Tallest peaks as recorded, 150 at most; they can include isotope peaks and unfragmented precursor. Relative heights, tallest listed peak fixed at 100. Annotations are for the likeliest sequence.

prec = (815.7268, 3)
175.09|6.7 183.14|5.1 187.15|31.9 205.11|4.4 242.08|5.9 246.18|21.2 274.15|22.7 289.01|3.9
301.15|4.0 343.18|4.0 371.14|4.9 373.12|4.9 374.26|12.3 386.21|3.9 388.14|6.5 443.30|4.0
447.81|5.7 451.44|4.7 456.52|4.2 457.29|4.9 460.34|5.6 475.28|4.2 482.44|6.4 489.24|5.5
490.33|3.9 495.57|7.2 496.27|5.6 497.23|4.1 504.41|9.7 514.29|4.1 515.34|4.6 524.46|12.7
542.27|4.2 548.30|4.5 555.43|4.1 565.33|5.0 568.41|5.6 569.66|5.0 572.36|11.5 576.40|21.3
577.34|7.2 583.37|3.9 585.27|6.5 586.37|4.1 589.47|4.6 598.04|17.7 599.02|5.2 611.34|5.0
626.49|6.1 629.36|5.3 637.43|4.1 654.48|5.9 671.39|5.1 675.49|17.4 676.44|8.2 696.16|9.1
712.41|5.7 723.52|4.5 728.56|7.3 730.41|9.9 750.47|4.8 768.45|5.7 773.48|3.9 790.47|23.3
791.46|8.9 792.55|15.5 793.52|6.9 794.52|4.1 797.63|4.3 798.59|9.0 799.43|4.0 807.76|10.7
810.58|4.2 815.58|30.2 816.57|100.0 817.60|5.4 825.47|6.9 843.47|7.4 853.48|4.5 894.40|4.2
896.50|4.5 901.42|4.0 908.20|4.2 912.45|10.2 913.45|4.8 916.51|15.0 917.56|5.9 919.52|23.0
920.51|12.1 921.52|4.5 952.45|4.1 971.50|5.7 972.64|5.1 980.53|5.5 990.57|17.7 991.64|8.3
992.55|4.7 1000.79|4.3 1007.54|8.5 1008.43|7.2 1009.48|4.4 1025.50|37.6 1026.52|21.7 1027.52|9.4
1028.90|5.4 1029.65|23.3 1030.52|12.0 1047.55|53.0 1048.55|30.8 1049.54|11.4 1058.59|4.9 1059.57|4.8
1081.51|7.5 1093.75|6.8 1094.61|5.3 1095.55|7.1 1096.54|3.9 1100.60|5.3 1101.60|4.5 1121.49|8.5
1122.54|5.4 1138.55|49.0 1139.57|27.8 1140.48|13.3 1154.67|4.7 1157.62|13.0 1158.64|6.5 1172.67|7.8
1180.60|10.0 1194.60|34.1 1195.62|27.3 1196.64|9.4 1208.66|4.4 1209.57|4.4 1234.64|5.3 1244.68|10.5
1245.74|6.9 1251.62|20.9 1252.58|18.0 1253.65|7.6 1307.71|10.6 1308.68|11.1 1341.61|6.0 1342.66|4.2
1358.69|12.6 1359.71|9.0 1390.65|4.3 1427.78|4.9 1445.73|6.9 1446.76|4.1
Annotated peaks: nothing assigned
Sequence: unknown

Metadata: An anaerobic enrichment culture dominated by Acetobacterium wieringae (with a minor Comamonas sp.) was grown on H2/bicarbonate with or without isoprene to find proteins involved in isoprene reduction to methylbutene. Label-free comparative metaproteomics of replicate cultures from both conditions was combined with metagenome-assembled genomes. Conditions of this sample: organism: enrichment culture (Acetobacterium wieringae and Comamonas sp.); material: cells; medium: H2/bicarbonate minimal medium; treatment: no isoprene; time: 10 days. Digestion: trypsin. Fragmentation was carried out by HCD, with Orbitrap Fusion Lumos as the instrument. Fragment m/z values are accurate only to about 0.5.